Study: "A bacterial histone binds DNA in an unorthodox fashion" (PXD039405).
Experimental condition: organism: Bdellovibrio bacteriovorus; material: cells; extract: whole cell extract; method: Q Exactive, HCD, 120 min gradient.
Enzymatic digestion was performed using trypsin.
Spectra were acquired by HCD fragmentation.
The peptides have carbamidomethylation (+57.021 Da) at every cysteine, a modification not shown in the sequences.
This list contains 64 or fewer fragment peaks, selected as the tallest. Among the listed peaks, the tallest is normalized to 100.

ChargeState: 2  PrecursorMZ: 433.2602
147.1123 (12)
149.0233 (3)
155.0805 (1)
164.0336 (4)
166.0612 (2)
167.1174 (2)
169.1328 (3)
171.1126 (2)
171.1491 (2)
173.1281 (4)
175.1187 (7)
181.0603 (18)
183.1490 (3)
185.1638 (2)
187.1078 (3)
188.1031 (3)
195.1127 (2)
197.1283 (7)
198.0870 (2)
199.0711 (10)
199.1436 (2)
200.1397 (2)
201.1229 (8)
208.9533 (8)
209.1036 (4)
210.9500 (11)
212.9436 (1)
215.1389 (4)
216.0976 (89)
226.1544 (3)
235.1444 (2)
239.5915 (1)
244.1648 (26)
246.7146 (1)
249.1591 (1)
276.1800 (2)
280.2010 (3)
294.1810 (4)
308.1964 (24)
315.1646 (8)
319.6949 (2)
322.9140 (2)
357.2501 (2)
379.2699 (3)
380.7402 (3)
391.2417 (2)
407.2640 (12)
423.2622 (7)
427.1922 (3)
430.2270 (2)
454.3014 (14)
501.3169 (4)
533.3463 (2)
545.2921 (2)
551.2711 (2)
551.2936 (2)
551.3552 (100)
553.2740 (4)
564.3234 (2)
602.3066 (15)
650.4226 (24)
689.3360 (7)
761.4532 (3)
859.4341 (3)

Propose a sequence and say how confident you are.
1. SQVPPLPK, very strong

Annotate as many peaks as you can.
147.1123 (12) [y1]
149.0233 (3) [?]
155.0805 (1) [?]
164.0336 (4) [?]
166.0612 (2) [?]
167.1174 (2) [internal-PP-28]
169.1328 (3) [internal-VP-28]
171.1126 (2) [?]
171.1491 (2) [?]
173.1281 (4) [?]
175.1187 (7) [?]
181.0603 (18) [?]
183.1490 (3) [?]
185.1638 (2) [?]
187.1078 (3) [?]
188.1031 (3) [a2]
195.1127 (2) [internal-PP]
197.1283 (7) [internal-VP]
198.0870 (2) [b2-18]
199.0711 (10) [b2-17]
199.1436 (2) [?]
200.1397 (2) [?]
201.1229 (8) [?]
208.9533 (8) [?]
209.1036 (4) [?]
210.9500 (11) [?]
212.9436 (1) [?]
215.1389 (4) [?]
216.0976 (89) [b2]
226.1544 (3) [y2-18]
235.1444 (2) [?]
239.5915 (1) [?]
244.1648 (26) [y2]
246.7146 (1) [?]
249.1591 (1) [?]
276.1800 (2) [y5(2+)]
280.2010 (3) [?]
294.1810 (4) [internal-VPP]
308.1964 (24) [internal-PPL]
315.1646 (8) [b3]
319.6949 (2) [?]
322.9140 (2) [?]
357.2501 (2) [y3]
379.2699 (3) [?]
380.7402 (3) [?]
391.2417 (2) [?]
407.2640 (12) [internal-VPPL]
423.2622 (7) [?]
427.1922 (3) [?]
430.2270 (2) [?]
454.3014 (14) [y4]
501.3169 (4) [?]
533.3463 (2) [?]
545.2921 (2) [?]
551.2711 (2) [?]
551.2936 (2) [?]
551.3552 (100) [y5]
553.2740 (4) [?]
564.3234 (2) [?]
602.3066 (15) [?]
650.4226 (24) [y6]
689.3360 (7) [?]
761.4532 (3) [y7-17]
859.4341 (3) [?]